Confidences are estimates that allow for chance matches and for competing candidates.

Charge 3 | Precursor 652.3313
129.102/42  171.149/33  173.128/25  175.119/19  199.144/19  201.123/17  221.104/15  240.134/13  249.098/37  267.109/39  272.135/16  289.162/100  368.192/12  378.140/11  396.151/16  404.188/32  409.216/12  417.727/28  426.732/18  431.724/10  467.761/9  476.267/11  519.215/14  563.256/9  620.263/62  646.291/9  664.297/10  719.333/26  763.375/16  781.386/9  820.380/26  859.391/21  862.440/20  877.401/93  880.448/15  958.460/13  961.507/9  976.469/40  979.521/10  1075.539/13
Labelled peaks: 171.149 [int(VV-CO)] | 173.128 [int(TV-CO)] | 175.119 [y1] | 199.144 [int(VV)] | 201.123 [int(TV)] | 249.098 [b2-H2O] | 267.109 [b2] | 272.135 [y2-NH3] | 289.162 [y2] | 378.140 [b3-H2O] | 396.151 [b3] | 404.188 [y3] | 431.724 [b8-H2O²⁺] | 519.215 [y4] | 563.256 [b5-H2O] | 620.263 [y5] | 719.333 [y6] | 763.375 [b7-H2O] | 781.386 [b7] | 820.380 [y7] | 859.391 [y8-H2O] | 862.440 [b8-H2O] | 877.401 [y8] | 880.448 [b8] | 958.460 [y9-H2O] | 961.507 [b9-H2O] | 976.469 [y9] | 979.521 [b9] | 1075.539 [y10]
Call: EHEGKTVVVVGTVTDDNR (confidence 99%)
Molecular formula: C81H135N25O31 | Bond coverage: 13 of 17 | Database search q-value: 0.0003 | Measured neutral mass: 1953.972 Da | Residues whose order the peaks leave open: E1-H2, G4-V7

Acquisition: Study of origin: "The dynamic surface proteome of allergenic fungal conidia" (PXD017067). The sample: organism: Alternaria alternata; material: resting conidia. Digested with trypsin. Instrument | Q Exactive.